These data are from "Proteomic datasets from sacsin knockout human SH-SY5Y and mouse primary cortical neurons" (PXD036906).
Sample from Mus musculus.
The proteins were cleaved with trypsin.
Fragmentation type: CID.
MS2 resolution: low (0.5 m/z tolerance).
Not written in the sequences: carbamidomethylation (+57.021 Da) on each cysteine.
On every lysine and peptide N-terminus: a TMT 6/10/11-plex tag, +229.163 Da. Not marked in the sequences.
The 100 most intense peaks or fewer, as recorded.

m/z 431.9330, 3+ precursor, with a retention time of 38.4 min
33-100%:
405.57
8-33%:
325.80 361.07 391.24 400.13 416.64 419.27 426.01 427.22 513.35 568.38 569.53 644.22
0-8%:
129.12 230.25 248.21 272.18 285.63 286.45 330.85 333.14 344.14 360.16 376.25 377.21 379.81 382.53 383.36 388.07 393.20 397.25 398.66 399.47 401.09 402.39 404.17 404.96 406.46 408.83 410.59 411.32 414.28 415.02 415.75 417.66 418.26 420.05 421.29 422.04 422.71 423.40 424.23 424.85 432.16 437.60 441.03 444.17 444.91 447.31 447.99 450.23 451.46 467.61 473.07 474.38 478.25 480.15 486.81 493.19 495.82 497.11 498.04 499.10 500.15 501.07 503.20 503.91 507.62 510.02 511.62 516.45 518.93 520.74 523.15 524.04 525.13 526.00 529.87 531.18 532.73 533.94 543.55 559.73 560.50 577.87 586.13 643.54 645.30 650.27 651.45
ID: TSLLHLQPR
Confidence: confident, 99%
PTMs: only the fixed ones; Calculated monoisotopic mass: 1292.7768 Da; Mass error: +0.3 ppm; Matched intensity: 26%; Bond coverage: 6 of 8; Source protein: Tubby-related protein 4 (Tulp4, Q9JIL5); Organism: Mus musculus; Neutral mass: 1292.777 Da; Order not fixed by the main ion series: T1-S2, P8-R9
Matched peaks:
  272.18 y2+
  325.80 y5++
  391.24 b5++
  400.13 y3+
  418.26 b2+
  426.01 precursor-H2O+++
  513.35 y4+
  531.18 b3+
  644.22 b4+
  645.30 b4+ 13C
  650.27 y5+
  651.45 y5+ 13C